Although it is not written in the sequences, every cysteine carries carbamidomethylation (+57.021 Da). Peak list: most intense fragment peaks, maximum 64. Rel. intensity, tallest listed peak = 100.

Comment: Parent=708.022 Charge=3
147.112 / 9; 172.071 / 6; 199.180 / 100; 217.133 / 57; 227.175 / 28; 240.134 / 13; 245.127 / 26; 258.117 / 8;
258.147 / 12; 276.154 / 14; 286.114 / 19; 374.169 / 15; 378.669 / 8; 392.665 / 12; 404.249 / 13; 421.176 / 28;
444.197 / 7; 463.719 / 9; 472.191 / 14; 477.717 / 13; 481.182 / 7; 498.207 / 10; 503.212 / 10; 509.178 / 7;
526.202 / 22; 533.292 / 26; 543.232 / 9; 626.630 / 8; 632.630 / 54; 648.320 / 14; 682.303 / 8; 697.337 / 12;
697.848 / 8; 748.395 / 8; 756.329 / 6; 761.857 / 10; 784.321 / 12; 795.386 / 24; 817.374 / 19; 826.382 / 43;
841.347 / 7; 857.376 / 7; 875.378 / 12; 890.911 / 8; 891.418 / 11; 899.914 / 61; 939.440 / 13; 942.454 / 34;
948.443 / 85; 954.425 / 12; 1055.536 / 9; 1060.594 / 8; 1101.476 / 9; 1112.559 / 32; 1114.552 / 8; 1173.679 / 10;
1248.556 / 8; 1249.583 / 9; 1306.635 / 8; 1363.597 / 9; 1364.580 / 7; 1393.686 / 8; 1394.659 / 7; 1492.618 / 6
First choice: LIPFEESGHGLFFDEKEK, 0.99
Modified residues: none | Molecular formula: C99H144N22O30 | Calculated mass: 2121.0419 Da | Intensity explained: 67% | Cleavages seen: 15 of 17 | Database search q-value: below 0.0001 | Source protein: Hydrolase (BATR1942_03085, A0ABN3Z6U3) | Neutral mass: 2121.044 Da | Stretches of unproven order: G8-H9
Peak identities: 147.112 y1+, 276.154 y2+, 404.249 y3+, 533.292 y4+, 648.320 y5+, 795.386 y6+, 942.454 y7+, 1055.536 y8+, 1112.559 y9+, 1306.635 y11+, 697.337 y12++, 761.857 y13++, 826.382 y14++, 899.914 y15++, 948.443 y16++, 632.630 y16+++, 227.175 b2+, 258.147 y2-H2O+, 817.374 y14-H2O++, 890.911 y15-H2O++, 939.440 y16-H2O++, 199.180 a2+, 217.133 int PF-CO, 245.127 int PF, 374.169 int PFE, 503.212 int PFEE, 891.418 y15-H2O++ iso1

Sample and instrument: The sample comes from Bacillus atrophaeus ATCC 9372. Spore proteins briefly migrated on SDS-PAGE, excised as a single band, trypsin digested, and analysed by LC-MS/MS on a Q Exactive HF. The sample: strain: ATCC 9372; material: spores; extract: SDS-PAGE single band, trypsin digest. Proteins were digested with trypsin. The peptides were measured on Q Exactive HF.